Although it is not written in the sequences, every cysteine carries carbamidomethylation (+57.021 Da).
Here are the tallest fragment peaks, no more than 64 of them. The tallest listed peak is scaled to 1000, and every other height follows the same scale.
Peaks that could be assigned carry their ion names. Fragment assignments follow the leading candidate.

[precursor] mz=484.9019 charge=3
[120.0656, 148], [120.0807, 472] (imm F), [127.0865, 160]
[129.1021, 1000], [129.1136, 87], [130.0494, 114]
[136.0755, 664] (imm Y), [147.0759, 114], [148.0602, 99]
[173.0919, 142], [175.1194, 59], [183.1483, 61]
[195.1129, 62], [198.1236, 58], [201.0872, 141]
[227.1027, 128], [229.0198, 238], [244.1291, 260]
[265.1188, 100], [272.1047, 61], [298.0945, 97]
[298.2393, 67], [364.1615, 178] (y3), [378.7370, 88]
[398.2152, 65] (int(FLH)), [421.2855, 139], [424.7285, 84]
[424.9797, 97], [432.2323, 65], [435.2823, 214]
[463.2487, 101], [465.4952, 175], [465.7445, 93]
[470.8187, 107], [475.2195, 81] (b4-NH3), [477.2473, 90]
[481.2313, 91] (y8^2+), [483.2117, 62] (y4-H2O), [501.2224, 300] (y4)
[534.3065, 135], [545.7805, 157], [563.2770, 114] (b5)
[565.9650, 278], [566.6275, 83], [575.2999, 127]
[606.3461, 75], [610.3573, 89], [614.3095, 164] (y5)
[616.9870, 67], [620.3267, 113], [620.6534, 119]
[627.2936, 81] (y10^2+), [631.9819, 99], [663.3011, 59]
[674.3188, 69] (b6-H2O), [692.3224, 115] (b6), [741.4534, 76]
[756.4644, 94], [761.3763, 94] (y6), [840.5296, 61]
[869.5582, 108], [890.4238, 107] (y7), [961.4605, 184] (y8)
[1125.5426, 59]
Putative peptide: KAEYAEFLHCKG
Certainty: 0.99
Calculated mass: 1451.6867 Da
Precursor error: -2.0 ppm
Share of listed intensity explained: 31%
Cleavages seen: 7 of 11
Protein: Dynamin-3 (DNM3, Q9UQ16)
Position in protein: 77-88
Neutral mass: 1451.684 Da

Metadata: organism=Homo sapiens. Conditions of this sample: material: frontal cortex; clinical group: Alzheimer's disease. Proteolysis was carried out with Lys-N. Acquisition details: instrument Orbitrap Eclipse, fragmentation HCD.